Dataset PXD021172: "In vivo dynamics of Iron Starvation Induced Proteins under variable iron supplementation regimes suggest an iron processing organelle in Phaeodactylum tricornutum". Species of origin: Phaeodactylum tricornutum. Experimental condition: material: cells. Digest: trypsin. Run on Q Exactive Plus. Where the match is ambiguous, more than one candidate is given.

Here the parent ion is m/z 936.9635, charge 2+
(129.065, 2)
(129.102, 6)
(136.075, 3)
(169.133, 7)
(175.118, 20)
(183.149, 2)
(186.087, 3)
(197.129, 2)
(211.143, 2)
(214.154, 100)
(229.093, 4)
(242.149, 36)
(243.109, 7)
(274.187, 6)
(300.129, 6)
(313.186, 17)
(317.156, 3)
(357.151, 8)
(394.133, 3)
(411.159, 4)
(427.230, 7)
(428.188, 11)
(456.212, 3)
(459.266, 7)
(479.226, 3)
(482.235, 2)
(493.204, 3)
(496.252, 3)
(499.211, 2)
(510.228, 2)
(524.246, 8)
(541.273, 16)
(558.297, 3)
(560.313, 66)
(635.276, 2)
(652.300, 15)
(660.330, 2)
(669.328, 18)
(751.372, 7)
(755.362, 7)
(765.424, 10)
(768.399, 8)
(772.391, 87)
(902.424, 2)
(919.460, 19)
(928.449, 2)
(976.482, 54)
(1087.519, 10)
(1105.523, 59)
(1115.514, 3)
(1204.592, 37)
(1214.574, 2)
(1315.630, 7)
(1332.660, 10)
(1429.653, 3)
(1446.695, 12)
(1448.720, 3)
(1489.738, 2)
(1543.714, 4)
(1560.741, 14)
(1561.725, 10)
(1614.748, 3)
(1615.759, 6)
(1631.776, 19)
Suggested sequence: (cam)-AIANNQVEGFPDTGQVR - 75%
Neutral mass: 1871.912 Da
Peak annotations:
b1: 129.07
y1: 175.12
int AN: 186.09
a2: 214.15
int NN: 229.09
b2: 242.15
int NQ: 243.11
y2: 274.19
int ANN: 300.13
b3: 313.19
int NNQ: 357.15
b4: 427.23
int ANNQ: 428.19
y4: 459.27
int PDTGQ: 499.21
b5-NH3: 524.25
b5: 541.27
y5: 560.31
b6-NH3: 652.30
b6: 669.33
b7-NH3: 751.37
y7-NH3: 755.36
b7: 768.40
y7: 772.39
y8: 919.46
p-NH3++: 928.45
y9: 976.48
y10-H2O: 1087.52
y10: 1105.52
y11: 1204.59
y12-NH3: 1315.63
y12: 1332.66
y13: 1446.70
y14-NH3: 1543.71
y14: 1560.74
y15-NH3: 1614.75
y15: 1631.78